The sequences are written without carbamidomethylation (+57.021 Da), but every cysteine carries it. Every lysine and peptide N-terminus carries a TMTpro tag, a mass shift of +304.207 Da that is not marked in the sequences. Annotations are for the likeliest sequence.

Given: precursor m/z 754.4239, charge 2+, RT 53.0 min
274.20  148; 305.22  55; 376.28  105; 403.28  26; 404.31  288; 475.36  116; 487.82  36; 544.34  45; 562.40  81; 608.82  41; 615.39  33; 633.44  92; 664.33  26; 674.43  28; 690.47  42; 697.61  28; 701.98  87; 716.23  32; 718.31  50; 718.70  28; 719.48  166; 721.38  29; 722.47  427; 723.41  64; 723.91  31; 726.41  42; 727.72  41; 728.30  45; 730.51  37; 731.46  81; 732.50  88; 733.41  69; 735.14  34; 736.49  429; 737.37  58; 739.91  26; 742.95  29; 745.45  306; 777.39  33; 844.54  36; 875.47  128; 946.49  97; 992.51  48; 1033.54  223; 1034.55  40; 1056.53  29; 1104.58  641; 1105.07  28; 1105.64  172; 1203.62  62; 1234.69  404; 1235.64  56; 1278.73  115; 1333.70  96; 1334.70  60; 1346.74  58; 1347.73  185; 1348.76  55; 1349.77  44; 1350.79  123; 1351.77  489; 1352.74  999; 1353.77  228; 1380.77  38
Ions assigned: y12 = 1104.58, b11 = 1234.69, parent-H2O^2+ = 745.45, b1 = 404.31, y11 = 1033.54, b10 = 1105.64, y2 = 274.20, y9 = 875.47, b2 = 475.36, a1 = 376.28, y10 = 946.49, b12 = 1333.70, b4 = 633.44, y7 = 731.46, b3 = 562.40, b12 isotope = 1334.70, b11 isotope = 1235.64, b9 = 992.51, b3-H2O = 544.34, b5 = 690.47, y11 isotope = 1034.55, b4-H2O = 615.39, b6 = 777.39, y6 = 674.43, y3 = 403.28
Leading candidate: VASAGSGGTLEVR
Match probability: 0.99
Lower-ranked matches: -
Mods: only the fixed ones | Molecular formula: C57[13C]7H111N17[15N]2O22 | Calculated mass: 1506.8327 Da | Share of listed intensity explained: 43% | From protein: Cytochrome (KY5_6931, A0A291QJP6) | Observed mass: 1506.833 Da | Order not fixed by the main ion series: G8-T9

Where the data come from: Sample species: Streptomyces formicae. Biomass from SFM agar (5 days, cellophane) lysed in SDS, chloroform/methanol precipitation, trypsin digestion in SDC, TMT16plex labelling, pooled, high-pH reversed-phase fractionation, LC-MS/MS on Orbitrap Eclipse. Sample details: material: whole-cell biomass; medium: SFM agar; time: 5 days growth. Digestion protease: trypsin. Fragmentation by CID; spectra measured on Orbitrap Eclipse. The fragment scans are low resolution (about ±0.5 m/z).